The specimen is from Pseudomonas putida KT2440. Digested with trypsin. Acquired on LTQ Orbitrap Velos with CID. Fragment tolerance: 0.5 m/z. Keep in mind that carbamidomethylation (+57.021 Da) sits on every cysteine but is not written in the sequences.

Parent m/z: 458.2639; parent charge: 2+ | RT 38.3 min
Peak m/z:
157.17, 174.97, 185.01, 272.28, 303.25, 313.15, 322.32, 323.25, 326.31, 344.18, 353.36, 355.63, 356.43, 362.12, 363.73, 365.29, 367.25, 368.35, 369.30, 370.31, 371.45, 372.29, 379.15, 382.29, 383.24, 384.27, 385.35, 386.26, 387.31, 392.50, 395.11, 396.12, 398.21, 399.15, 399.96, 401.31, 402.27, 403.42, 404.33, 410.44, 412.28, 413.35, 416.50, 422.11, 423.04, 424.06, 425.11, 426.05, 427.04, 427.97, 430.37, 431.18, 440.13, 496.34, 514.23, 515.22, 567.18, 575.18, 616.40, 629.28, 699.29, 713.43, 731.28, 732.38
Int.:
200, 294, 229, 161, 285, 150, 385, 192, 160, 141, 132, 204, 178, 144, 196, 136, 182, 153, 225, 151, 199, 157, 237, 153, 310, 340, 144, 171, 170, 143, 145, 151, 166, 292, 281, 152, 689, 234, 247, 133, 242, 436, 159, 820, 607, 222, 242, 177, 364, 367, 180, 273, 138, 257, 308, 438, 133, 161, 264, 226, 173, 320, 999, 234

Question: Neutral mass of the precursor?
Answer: Result 914.513 Da; calc: (m/z − 1.00728) × 2.

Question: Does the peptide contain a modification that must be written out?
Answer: Nope.

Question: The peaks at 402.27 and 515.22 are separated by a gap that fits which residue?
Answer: The gap equals 112.95 and corresponds to leucine or isoleucine (L/I), which has a residue mass of 113.08.

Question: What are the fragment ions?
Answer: 174.97 [y1 +R], 303.25 [y2 +Q], 402.27 [y3 +V], 515.22 [y4 +L], 616.40 [y5 +T], 731.28 [y6 +D], 185.01 [b2 +AL], 514.23 [b5 +DTL], 384.27 [y3-H2O], 403.42 [y3 isotope], 732.38 [y6 isotope]

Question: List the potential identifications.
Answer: ALDTLVQR
Probability: 99%

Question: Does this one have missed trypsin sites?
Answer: Missed sites: 0.

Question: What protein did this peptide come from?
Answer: DUF2066 domain-containing protein (PP_1666, Q88MA8), residues 49 to 56.

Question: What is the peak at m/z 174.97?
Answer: m/z 174.97 is identified as y1, representing the last residue (R), charge 1+.

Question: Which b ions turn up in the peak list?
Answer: b2 and b5.